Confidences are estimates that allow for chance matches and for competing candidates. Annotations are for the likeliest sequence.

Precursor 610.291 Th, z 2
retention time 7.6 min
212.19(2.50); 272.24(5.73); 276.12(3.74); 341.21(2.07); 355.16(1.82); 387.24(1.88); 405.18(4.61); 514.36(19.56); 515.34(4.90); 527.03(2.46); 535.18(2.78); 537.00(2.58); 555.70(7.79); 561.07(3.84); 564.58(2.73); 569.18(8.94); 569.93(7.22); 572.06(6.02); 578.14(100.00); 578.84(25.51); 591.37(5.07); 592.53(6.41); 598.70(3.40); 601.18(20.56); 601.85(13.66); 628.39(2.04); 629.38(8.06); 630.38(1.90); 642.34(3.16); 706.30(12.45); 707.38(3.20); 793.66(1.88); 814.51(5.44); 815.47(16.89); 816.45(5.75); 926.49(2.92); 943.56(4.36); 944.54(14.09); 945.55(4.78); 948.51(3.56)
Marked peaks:
| m/z | ion |
|---|---|
| 272.24 | y2 +PR |
| 514.36 | y4 +NK |
| 629.38 | y5 +N(deam) |
| 815.47 | y7 +GE |
| 944.54 | y8 +E |
| 537.00 | y9²⁺ +K |
| 276.12 | b2 +M(ox)K |
| 405.18 | b3 +E |
| 591.37 | b5 +GE |
| 706.30 | b6 +N(deam) |
| 948.51 | b8 +NK |
| 926.49 | y8-H2O |
| 387.24 | b3-H2O |
| 601.18 | precursor-H2O²⁺ |
| 515.34 | y4 13C |
| 630.38 | y5 13C |
| 707.38 | b6 13C |
| 816.45 | y7 13C |
| 945.55 | y8 13C |
Likeliest peptide: M(ox)KEGEN(deam)NKPR [very likely, 95%]
Formula: C48H82N16O19S; Calculated mass: 1218.5663 Da; Intensity explained: 40%; From protein: Chromobox protein homolog 5 (CBX5, P45973); Species: Homo sapiens; Neutral mass: 1218.567 Da

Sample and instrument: This sample is of Homo sapiens origin. Cleavage enzyme: trypsin. Expect fragment mass errors of up to 0.5 m/z.